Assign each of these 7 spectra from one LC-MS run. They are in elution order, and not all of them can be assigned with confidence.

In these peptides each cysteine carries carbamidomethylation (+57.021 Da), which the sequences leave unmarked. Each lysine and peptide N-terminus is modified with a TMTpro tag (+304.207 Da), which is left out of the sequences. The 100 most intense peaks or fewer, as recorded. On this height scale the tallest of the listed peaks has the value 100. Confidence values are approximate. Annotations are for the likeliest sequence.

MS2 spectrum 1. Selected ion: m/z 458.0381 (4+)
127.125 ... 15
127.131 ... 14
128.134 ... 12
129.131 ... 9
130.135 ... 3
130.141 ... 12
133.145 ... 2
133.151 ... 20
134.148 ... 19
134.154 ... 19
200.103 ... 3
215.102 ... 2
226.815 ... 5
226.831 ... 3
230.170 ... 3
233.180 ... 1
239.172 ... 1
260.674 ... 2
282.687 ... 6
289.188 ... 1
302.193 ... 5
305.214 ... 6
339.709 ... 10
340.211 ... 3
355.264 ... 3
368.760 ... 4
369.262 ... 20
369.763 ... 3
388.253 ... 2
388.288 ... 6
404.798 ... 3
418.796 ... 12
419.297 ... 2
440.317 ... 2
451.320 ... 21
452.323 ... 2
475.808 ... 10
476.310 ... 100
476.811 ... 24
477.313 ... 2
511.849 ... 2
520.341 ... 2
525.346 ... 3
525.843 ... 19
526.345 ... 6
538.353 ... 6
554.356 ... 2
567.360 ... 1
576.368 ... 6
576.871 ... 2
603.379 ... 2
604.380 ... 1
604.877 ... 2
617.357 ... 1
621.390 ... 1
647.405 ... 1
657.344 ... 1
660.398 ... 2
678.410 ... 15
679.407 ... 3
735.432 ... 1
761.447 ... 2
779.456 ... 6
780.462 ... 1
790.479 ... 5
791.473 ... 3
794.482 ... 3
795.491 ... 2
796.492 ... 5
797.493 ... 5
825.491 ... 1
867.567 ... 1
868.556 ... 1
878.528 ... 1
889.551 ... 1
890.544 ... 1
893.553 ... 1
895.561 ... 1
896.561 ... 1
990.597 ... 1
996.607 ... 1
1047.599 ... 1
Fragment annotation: y1 at 451.320, y2 at 538.353, y3 at 621.390, y4 at 678.410, y4^2+ at 339.709, y5 at 779.456, y6 at 878.528, b1^2+ at 369.262, b2^2+ at 418.796, b3^2+ at 476.310, b4^2+ at 525.843, b5^2+ at 576.368, b6^2+ at 604.877, y2-18 at 520.341, y2-18^2+ at 260.674, y3-18 at 603.379, y3-18^2+ at 302.193, y4-18 at 660.398, y5-18 at 761.447, b5-18^2+ at 567.360, int. VD at 215.102, intact tag at 305.214, reporter ion at 127.125, reporter ion at 127.131, reporter ion at 128.134, reporter ion at 129.131, reporter ion at 130.135, reporter ion at 130.141, reporter ion at 133.145, reporter ion at 133.151, reporter ion at 134.148, reporter ion at 134.154, y4^2+ M+1 at 340.211, b1^2+ M+1 at 369.763, b2^2+ M+1 at 419.297, y1 M+1 at 452.323, b3^2+ M+1 at 476.811, b3^2+ M+2 at 477.313, b4^2+ M+1 at 526.345, b5^2+ M+1 at 576.871, y3-18 M+1 at 604.380, y5 M+1 at 780.462
Call: KVDVTGT[-18.0106]SK
Probability correct: 75%
Alternative assignments: KVDVTGTS[-18.0106]K, 15%
Same sequence; the site is what is uncertain.

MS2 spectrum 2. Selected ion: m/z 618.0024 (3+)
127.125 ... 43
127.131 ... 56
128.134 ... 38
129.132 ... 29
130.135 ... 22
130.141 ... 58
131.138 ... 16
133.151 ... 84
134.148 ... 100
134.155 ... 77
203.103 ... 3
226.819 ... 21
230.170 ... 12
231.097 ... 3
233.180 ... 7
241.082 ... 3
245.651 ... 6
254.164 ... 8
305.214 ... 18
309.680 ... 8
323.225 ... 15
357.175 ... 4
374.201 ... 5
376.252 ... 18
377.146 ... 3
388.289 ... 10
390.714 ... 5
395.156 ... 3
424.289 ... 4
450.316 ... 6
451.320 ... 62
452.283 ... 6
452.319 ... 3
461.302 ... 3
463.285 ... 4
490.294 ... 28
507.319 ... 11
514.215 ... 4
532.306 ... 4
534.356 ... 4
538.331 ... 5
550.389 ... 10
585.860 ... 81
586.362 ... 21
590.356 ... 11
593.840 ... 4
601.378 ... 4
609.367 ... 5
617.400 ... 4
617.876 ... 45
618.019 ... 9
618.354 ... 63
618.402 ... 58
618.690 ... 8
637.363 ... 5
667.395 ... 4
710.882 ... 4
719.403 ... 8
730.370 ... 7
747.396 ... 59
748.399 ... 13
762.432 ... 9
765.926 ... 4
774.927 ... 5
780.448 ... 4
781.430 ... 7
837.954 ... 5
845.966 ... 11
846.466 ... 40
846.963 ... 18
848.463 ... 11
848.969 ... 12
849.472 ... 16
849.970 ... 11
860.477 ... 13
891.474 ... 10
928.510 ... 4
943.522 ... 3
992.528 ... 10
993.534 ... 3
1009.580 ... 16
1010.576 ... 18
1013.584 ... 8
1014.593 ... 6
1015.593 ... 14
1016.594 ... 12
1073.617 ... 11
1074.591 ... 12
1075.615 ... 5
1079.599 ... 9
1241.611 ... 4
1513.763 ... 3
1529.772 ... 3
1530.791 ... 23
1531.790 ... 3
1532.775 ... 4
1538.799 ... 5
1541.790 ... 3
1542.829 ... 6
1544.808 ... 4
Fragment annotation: y1 at 451.320, y2 at 550.389, y4 at 762.432, y5 at 891.474, y6 at 992.528, b1 at 376.252, b2 at 490.294, b4 at 747.396, b5 at 860.477, b4-17 at 730.370, b6-18 at 943.522, a3 at 590.356, a4 at 719.403, intact tag at 305.214, reporter ion at 127.125, reporter ion at 127.131, reporter ion at 128.134, reporter ion at 129.132, reporter ion at 130.135, reporter ion at 130.141, reporter ion at 131.138, reporter ion at 133.151, reporter ion at 134.148, reporter ion at 134.155, y1 M+1 at 452.319, b4 M+1 at 748.399, y6 M+1 at 993.534
Call: ANQEITEN[-17.0265]DVK
Probability correct: 70%

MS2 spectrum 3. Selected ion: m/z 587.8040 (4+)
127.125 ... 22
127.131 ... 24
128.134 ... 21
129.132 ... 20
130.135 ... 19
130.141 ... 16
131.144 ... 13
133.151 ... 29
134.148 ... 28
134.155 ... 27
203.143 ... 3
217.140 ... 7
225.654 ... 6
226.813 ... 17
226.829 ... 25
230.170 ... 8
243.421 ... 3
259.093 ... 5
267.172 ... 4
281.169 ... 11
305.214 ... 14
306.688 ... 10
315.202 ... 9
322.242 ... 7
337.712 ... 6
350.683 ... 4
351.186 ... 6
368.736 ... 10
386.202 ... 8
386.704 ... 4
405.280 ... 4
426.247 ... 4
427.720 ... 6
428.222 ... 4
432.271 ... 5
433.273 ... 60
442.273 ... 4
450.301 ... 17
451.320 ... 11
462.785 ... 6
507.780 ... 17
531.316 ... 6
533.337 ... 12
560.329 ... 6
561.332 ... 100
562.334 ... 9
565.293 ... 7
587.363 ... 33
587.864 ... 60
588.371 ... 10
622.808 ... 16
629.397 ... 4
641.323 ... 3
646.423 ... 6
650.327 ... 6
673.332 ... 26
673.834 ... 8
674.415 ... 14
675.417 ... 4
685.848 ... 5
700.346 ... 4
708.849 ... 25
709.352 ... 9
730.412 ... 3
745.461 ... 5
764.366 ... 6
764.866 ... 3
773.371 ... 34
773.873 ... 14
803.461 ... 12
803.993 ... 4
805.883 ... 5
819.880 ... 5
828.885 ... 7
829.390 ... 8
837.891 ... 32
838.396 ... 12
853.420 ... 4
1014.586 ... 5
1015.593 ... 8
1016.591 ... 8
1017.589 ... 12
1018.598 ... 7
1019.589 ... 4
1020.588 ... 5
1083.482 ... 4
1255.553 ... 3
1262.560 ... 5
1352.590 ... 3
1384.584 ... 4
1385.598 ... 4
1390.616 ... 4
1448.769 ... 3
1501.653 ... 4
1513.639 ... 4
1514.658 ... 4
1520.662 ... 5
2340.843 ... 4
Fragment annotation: y1 at 451.320, y3^2+ at 368.736, y4^2+ at 426.247, y5^2+ at 507.780, y6^2+ at 565.293, y7^2+ at 622.808, y8^2+ at 673.332, y9^2+ at 708.849, y10^2+ at 773.371, y11^2+ at 837.891, b1 at 433.273, b2 at 561.332, b3 at 674.415, b4 at 803.461, y10-18^2+ at 764.366, y11-18^2+ at 828.885, a1 at 405.280, a2 at 533.337, a3 at 646.423, int. EE at 259.093, intact tag at 305.214, reporter ion at 127.125, reporter ion at 127.131, reporter ion at 128.134, reporter ion at 129.132, reporter ion at 130.135, reporter ion at 130.141, reporter ion at 131.144, reporter ion at 133.151, reporter ion at 134.148, reporter ion at 134.155, b2 M+1 at 562.334, y8^2+ M+1 at 673.834, b3 M+1 at 675.417, y9^2+ M+1 at 709.352, y10-18^2+ M+1 at 764.866, y10^2+ M+1 at 773.873, y11-18^2+ M+1 at 829.390, y11^2+ M+1 at 838.396
Call: QQIEEATS[+27.9949]DYDREK
Probability correct: 85%

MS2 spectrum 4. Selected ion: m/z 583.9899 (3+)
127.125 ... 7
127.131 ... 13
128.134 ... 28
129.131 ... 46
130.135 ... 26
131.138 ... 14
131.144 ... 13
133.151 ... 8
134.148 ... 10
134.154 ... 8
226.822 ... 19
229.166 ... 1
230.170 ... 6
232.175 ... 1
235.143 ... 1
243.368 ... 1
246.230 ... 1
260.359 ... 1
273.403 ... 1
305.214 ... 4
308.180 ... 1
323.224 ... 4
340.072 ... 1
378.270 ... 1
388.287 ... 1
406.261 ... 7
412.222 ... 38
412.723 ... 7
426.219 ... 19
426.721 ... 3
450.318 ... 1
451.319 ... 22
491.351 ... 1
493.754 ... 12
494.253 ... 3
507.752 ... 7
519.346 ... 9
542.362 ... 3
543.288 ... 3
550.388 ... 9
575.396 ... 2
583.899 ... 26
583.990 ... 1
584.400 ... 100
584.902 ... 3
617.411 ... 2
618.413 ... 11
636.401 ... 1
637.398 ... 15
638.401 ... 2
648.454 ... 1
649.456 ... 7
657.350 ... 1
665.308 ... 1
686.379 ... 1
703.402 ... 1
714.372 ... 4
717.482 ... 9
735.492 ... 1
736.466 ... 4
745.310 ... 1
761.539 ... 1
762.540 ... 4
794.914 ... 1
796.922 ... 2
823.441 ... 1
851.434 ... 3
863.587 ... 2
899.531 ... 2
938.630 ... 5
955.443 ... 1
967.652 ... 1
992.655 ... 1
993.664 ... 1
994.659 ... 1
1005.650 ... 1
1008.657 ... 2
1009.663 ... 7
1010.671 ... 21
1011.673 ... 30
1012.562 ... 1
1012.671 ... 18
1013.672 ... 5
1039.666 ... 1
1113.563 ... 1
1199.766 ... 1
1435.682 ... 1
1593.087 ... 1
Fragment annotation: y1 at 451.319, y2 at 637.398, y3 at 736.466, y4 at 899.531, b4 at 657.350, b5 at 714.372, b6 at 851.434, b6^2+ at 426.219, b7^2+ at 507.752, b8 at 1113.563, a5 at 686.379, a6 at 823.441, p^3+ at 583.990, intact tag at 305.214, reporter ion at 127.125, reporter ion at 127.131, reporter ion at 128.134, reporter ion at 129.131, reporter ion at 130.135, reporter ion at 131.138, reporter ion at 131.144, reporter ion at 133.151, reporter ion at 134.148, reporter ion at 134.154, b6^2+ M+1 at 426.721, y2 M+1 at 638.401
Call: Q[-17.0265]PGSGHYVWK
Probability correct: 70%

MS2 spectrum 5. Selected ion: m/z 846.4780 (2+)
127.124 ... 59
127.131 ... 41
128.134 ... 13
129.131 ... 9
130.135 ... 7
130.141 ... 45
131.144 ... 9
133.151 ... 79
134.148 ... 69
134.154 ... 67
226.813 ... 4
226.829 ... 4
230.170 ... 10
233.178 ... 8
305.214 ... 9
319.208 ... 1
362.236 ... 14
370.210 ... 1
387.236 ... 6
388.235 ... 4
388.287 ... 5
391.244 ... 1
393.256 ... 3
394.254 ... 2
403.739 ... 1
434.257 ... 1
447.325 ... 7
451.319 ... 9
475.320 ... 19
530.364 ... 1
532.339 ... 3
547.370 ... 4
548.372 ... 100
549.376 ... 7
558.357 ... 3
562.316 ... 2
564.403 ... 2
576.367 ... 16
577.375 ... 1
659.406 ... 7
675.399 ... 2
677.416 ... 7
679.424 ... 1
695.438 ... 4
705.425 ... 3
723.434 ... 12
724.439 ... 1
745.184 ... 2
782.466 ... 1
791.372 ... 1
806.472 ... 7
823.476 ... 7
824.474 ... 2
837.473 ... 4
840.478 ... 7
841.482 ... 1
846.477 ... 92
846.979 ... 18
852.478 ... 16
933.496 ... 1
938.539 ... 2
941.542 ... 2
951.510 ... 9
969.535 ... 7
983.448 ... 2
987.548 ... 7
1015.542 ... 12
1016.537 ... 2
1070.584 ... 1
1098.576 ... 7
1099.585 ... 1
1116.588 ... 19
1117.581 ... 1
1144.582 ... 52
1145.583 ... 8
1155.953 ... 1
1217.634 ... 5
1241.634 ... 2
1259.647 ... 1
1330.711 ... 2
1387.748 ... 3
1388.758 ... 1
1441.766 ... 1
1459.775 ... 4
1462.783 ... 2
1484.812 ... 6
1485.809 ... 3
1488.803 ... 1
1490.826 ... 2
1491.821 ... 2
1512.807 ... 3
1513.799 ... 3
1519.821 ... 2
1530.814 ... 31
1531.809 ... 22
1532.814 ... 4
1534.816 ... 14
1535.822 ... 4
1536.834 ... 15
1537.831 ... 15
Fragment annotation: y1 at 451.319, y2 at 548.372, y3 at 677.416, y4 at 840.478, y6 at 1116.588, y7 at 1217.634, y8 at 1330.711, b1 at 362.236, b2 at 475.320, b3 at 576.367, b4 at 723.434, b5 at 852.478, b6 at 1015.542, b7 at 1144.582, b8 at 1241.634, y2-18 at 530.364, y3-18 at 659.406, y5-18 at 951.510, y6-18 at 1098.576, b3-18 at 558.357, b4-18 at 705.425, a2 at 447.325, a4 at 695.438, a6 at 987.548, p-18^2+ at 837.473, p^2+ at 846.477, intact tag at 305.214, reporter ion at 127.124, reporter ion at 127.131, reporter ion at 128.134, reporter ion at 129.131, reporter ion at 130.135, reporter ion at 130.141, reporter ion at 131.144, reporter ion at 133.151, reporter ion at 134.148, reporter ion at 134.154, y2 M+1 at 549.376, b3 M+1 at 577.375, b4 M+1 at 724.439, y4 M+1 at 841.482, p^2+ M+1 at 846.979, b6 M+1 at 1016.537, y6-18 M+1 at 1099.585, b7 M+1 at 1145.583
Call: GLTFT[+27.9949]YEPK
Probability correct: 90%

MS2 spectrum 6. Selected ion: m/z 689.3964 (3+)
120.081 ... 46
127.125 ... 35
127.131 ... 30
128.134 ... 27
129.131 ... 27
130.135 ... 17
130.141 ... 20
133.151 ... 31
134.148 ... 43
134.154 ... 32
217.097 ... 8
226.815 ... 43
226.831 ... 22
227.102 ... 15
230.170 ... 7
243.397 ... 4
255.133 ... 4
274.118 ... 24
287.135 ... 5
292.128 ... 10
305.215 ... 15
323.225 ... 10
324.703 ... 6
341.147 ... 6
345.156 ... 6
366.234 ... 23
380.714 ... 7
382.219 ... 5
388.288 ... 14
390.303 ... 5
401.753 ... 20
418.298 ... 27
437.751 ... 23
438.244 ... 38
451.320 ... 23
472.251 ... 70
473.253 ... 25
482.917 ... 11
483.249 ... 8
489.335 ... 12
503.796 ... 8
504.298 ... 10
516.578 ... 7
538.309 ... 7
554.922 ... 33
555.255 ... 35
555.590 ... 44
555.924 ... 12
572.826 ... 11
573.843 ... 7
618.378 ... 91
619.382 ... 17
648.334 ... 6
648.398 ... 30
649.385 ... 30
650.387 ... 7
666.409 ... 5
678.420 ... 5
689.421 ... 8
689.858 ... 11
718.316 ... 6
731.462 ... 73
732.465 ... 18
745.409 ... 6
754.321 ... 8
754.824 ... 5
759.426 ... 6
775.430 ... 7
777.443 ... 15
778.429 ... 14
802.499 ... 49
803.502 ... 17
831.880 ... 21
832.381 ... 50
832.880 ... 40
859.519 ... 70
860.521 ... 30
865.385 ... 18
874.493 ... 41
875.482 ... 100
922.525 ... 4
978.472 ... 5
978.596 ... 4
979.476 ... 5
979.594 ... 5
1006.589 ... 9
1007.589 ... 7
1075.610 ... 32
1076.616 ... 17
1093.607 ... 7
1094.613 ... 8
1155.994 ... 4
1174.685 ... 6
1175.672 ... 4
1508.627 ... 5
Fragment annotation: y1 at 451.320, y3 at 666.409, y4 at 777.443, y5 at 874.493, y5^2+ at 437.751, b1 at 418.298, b2 at 489.335, b3 at 618.378, b4 at 731.462, b5 at 802.499, b6 at 859.519, b7 at 1006.589, y3-18 at 648.398, y3-17 at 649.385, y3-18^2+ at 324.703, y4-18 at 759.426, y4-17^2+ at 380.714, b8-18 at 1075.610, b9-18 at 1174.685, a1 at 390.303, a7 at 978.596, int. GFS-18 at 274.118, int. GFS at 292.128, imm. F at 120.081, intact tag at 305.215, reporter ion at 127.125, reporter ion at 127.131, reporter ion at 128.134, reporter ion at 129.131, reporter ion at 130.135, reporter ion at 130.141, reporter ion at 133.151, reporter ion at 134.148, reporter ion at 134.154, b3 M+1 at 619.382, y3-17 M+1 at 650.387, b4 M+1 at 732.465, b5 M+1 at 803.502, b6 M+1 at 860.521, a7 M+1 at 979.594, b7 M+1 at 1007.589, b8-18 M+1 at 1076.616
Call: IAELAGFSVPE[-18.0106]NTK
Probability correct: 75%
Alternative assignments: IAELAGFSVPENT[-18.0106]K, 10%
Same sequence; the site is what is uncertain.

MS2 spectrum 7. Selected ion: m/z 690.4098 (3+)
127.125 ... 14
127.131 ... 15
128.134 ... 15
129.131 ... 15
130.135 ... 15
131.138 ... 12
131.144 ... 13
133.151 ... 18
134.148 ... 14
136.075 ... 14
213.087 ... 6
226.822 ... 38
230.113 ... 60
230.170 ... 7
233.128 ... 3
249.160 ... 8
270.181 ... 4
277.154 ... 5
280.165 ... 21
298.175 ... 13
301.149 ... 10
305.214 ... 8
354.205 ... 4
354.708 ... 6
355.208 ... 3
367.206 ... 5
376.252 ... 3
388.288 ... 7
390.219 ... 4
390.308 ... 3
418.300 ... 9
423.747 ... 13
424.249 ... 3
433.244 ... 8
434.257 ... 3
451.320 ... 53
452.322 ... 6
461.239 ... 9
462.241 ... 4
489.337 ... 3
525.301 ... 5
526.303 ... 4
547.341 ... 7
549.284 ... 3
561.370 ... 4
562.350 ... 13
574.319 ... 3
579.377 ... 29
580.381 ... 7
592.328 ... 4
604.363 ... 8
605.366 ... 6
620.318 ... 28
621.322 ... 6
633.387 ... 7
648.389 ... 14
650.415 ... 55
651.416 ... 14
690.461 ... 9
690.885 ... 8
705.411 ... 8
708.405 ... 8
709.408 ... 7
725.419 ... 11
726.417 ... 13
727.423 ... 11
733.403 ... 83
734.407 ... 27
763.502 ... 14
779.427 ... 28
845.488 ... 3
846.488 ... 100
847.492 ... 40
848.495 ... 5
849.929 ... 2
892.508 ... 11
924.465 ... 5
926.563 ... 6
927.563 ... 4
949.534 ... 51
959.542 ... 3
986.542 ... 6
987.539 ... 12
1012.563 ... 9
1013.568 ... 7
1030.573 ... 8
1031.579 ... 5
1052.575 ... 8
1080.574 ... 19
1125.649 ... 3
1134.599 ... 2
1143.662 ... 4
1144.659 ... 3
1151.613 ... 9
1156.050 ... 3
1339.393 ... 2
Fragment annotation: y1 at 451.320, y2 at 579.377, y3 at 650.415, y4 at 763.502, y5 at 926.563, b1 at 434.257, b2 at 549.284, b3 at 620.318, b4 at 733.403, b5 at 846.488, b7 at 1030.573, b8 at 1143.662, y2-18 at 561.370, y2-17 at 562.350, y3-17 at 633.387, b7-18 at 1012.563, b8-18 at 1125.649, a3 at 592.328, a4 at 705.411, int. LY-28 at 249.160, int. LY at 277.154, int. IPS-18 at 280.165, int. IPS at 298.175, int. PSLY at 461.239, int. PSLYI at 574.319, imm. Y at 136.075, intact tag at 305.214, reporter ion at 127.125, reporter ion at 127.131, reporter ion at 128.134, reporter ion at 129.131, reporter ion at 130.135, reporter ion at 131.138, reporter ion at 131.144, reporter ion at 133.151, reporter ion at 134.148, y1 M+1 at 452.322, int. PSLY M+1 at 462.241, y2 M+1 at 580.381, b3 M+1 at 621.322, y3 M+1 at 651.416, b4 M+1 at 734.407, b5 M+1 at 847.492, b5 M+2 at 848.495, y5 M+1 at 927.563, b7-18 M+1 at 1013.568, b7 M+1 at 1031.579, b8 M+1 at 1144.659
Call: ES[+27.9949]AIIPSLYIAQK
Probability correct: 90%

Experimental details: The proteins had been digested by trypsin. Instrument | Orbitrap Fusion Lumos.